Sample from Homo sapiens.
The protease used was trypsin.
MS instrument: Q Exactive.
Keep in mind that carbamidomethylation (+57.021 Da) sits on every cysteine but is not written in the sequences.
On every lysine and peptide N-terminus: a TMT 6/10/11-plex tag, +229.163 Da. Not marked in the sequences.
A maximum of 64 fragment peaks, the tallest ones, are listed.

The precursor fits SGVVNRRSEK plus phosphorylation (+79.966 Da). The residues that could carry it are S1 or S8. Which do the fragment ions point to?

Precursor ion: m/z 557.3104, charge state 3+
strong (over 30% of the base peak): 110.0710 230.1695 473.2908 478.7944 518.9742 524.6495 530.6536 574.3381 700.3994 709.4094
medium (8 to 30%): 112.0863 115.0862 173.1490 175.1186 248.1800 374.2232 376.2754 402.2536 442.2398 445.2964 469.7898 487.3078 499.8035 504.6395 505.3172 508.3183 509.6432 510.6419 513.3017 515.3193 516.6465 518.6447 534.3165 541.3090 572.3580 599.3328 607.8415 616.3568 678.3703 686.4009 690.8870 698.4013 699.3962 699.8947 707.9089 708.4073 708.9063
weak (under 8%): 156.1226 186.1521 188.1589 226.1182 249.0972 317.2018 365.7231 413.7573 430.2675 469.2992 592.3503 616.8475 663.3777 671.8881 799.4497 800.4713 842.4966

The evidence from b3 at 473.2908, b7^2 at 499.8035 and b4 at 572.3580 fits S8 and not S1. Answer: S8 (SGVVNRRS(+79.97)EK).

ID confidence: 99%
Assignments: [(112.0863, "imm. R-NH3"), (230.1695, "tag ion"), (317.2018, "b1"), (365.7231, "y4-H3PO4^2"), (374.2232, "b2"), (376.2754, "y1"), (445.2964, "a3"), (473.2908, "b3"), (487.3078, "y2-H2O"), (499.8035, "b7^2"), (505.3172, "y2"), (524.6495, "precursor-H3PO4^3"), (534.3165, "b8-H3PO4^2"), (572.3580, "b4"), (574.3381, "y3-H3PO4"), (686.4009, "b5"), (842.4966, "b6")]